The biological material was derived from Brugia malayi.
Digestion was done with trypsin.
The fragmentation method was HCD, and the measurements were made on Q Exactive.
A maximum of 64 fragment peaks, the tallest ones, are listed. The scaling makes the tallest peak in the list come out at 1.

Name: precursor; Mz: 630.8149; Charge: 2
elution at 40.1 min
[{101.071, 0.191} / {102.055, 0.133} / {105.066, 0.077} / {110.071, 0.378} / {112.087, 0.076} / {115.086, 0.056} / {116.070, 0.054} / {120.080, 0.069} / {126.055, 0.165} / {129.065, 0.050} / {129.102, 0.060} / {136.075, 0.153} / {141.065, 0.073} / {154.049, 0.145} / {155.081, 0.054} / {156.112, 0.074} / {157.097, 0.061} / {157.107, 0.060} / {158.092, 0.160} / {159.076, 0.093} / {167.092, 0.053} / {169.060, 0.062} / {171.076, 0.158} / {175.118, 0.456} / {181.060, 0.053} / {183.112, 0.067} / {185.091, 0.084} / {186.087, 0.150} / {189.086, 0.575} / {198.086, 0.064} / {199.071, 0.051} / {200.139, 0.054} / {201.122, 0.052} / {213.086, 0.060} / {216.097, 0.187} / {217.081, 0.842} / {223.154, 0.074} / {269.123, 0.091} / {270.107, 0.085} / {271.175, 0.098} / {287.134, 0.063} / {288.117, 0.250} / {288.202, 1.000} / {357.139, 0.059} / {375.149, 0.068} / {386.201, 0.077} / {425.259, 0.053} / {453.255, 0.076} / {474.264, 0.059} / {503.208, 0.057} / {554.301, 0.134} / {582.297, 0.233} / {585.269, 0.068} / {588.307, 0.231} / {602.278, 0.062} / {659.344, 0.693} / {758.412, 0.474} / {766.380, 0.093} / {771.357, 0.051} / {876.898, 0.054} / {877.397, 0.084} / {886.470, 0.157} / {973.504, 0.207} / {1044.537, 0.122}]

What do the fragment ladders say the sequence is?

Precursor: m/z 630.8149; charge: 2+; neutral mass: 1259.615 Da.

y ions, from the C-terminus, starting at water plus a proton (19.018):
y1 175.118: +156.100 = R
y2 288.202: +113.084 = L/I
y ion 474.264: +186.062 = a gap that fits W, or A + D, or E + G (order open)
y ion 588.307: +114.043 = N
y ion 659.344: +71.037 = A
y ion 758.412: +99.068 = V
y ion 886.470: +128.058 = Q
y ion 973.504: +87.034 = S
y ion 1044.537: +71.033 = A
Taking the last y ion from MH+ leaves 216.09 = a gap that fits D + T, or E + S (order open)

The b ions, taken from the N-terminus, build up from a proton (1.007):
b2 217.081: +216.074 = a gap that fits D + T, or E + S (order open)
b3 288.117: +71.036 = A
b4 375.149: +87.032 = S
b5 503.208: +128.059 = Q
b6 602.278: +99.070 = V

Combined: (216.074 Da)ASQVAN(186.062 Da)LR. These steps give only the mass of each gap. Any L could be I.

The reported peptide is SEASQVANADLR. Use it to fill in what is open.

216.074 Da is SE, whose residues add up to 216.075.
186.062 Da is AD, whose residues add up to 186.064.
The peptide's calculated mass is 1259.611 Da.

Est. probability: 0.99
Ion assignments:
- y_2, 288.202
- b_2, 217.081
- y_6, 659.344
- a_2, 189.086
- y_7, 758.412
- y_1, 175.118
- b_3, 288.117
- y_5, 588.307
- y_9, 973.504
- imm Q, 101.071
- int. SQ, 216.097
- y_1-NH3, 158.092
- y_8, 886.470
- int. AN, 186.087
- imm E, 102.055
- y_10, 1044.537
- y_2-NH3, 271.175
- int. AS, 159.076
- int. ASQ-H2O, 269.123
- b_3-H2O, 270.107
- y_3-NH3, 386.201
- imm R-NH3, 112.087
- int. AS-H2O, 141.065
- b_4, 375.149
- int. SQ-H2O, 198.086
- int. ASQ, 287.134
- b_6, 602.278
- y_1-H2O, 157.107
- y_4, 474.264
- b_4-H2O, 357.139
- b_5, 503.208
- b_2-H2O, 199.071